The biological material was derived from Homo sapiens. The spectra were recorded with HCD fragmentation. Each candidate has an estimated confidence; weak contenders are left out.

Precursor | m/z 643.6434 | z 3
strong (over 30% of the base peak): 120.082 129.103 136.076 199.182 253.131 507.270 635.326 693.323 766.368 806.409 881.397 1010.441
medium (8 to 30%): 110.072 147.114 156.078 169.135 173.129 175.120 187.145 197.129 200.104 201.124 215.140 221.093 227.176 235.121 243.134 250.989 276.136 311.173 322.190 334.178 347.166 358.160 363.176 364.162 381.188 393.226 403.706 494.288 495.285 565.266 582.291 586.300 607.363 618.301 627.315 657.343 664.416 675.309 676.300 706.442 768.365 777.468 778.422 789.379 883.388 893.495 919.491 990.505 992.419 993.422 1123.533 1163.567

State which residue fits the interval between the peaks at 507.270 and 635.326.
Measured gap 128.056 versus residue mass 128.059: a match to glutamine (Q).

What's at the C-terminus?
It is arginine (R).

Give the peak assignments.
175.120 = y1 +R; 322.190 = y2 +F; 393.226 = y3 +A; 507.270 = y4 +N; 635.326 = y5 +Q; 766.368 = y6 +M; 881.397 = y7 +D; 1010.441 = y8 +E; 1123.533 = y9 +L; 565.266 = b5; 693.323 = b6 +Q; 347.166 = b6 2+; 806.409 = b7 +L; 403.706 = b7 2+; 919.491 = b8 +L; 1163.567 = b10 +ED; 582.291 = b10 2+; 618.301 = y5-NH3; 992.419 = y8-H2O; 993.422 = y8-NH3; 675.309 = b6-H2O; 676.300 = b6-NH3; 789.379 = b7-NH3; 199.182 = int. LL-CO; 200.104 = int. AQ; 215.140 = int. LE-CO; 227.176 = int. LL; 243.134 = int. LE; 358.160 = int. LED; 120.082 = imm(F); 136.076 = imm(Y)

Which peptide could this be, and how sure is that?
KSDYAQLLEDMQNAFR
Posterior probability: 0.99
Alternative assignments: none in contention

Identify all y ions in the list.
y1, y2, y3, y4, y5, y6, y7, y8 and y9.

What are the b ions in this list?
b5, b6, b7, b8 and b10.